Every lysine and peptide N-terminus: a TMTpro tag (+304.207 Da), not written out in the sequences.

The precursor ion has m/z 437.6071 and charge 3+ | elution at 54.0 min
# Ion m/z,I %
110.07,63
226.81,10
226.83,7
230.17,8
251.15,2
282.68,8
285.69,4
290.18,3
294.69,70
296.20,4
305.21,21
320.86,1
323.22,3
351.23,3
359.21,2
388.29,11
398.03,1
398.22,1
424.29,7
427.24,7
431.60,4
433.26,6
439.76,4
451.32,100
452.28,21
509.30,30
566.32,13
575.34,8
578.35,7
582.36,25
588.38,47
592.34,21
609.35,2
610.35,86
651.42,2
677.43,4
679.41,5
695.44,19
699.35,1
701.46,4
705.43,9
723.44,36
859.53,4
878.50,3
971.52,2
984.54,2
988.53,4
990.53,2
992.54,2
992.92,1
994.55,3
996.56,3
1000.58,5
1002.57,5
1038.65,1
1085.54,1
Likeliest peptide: none found
Measured neutral mass: 1309.799 Da

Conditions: Enzyme: trypsin. The mass spectrometer used for acquisition was Orbitrap Fusion Lumos.